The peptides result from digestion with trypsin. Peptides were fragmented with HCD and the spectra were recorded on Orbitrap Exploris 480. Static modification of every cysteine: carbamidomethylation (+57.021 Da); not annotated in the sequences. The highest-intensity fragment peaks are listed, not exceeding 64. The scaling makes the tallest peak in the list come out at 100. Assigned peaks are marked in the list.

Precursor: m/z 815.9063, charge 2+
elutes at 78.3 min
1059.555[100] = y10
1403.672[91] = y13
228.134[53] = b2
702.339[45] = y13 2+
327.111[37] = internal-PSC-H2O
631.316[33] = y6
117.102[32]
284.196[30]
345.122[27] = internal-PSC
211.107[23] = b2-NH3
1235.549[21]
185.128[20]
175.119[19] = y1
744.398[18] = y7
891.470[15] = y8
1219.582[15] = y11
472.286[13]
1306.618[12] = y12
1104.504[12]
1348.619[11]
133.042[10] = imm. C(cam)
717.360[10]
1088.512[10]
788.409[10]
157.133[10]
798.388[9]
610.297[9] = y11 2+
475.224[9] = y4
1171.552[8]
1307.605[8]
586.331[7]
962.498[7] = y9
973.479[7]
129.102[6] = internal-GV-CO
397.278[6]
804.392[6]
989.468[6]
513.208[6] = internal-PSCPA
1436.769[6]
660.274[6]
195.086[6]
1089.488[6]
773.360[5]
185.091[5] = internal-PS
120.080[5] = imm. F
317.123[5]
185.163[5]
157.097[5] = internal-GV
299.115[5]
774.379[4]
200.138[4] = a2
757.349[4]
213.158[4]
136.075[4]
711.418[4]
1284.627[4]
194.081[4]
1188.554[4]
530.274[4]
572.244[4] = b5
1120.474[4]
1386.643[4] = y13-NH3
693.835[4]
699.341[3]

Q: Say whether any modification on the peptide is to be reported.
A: Modifications to report: none.

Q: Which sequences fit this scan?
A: VQPSCPAFIGVNADR
Estimated confidence: high

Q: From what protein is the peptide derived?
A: SMP-30/Gluconolactonase/LRE-like region domain-containing protein (RL0914, Q1MKU3, Rhizobium johnstonii), residues 240 to 254 (shared; other genes: 14).

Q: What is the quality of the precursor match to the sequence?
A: Calculated m/z: 815.9039; error: +2.9 ppm.

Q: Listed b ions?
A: b2 and b5.